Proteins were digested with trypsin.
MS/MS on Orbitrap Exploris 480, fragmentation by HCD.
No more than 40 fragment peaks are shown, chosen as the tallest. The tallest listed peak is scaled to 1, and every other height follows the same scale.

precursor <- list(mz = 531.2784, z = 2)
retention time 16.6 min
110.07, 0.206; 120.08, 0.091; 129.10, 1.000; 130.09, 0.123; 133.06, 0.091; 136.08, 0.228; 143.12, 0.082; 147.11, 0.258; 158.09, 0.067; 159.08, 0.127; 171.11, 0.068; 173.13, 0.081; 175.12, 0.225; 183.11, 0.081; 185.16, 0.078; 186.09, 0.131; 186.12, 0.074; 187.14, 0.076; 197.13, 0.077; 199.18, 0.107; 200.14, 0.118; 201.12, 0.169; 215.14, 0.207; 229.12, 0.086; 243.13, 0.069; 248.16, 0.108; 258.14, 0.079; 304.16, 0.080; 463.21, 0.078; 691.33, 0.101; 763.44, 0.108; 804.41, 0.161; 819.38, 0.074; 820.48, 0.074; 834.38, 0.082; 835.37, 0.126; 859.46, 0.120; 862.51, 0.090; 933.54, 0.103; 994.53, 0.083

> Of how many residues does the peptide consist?
Its length is 10 residues.

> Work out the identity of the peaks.
- y1-H2O, 129.10
- y1, 147.11
- y7, 804.41
- b2, 159.08
- y1-NH3, 130.09
- y2, 248.16
- y6, 691.33
- b3, 258.14

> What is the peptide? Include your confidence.
TGVIDDNVTK
Confidence: 0.99
Close rivals: n/a

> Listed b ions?
b2 and b3.

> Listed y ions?
y1, y2, y6 and y7.

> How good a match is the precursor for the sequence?
A theoretical m/z of 531.2773 puts the error at +2.1 ppm.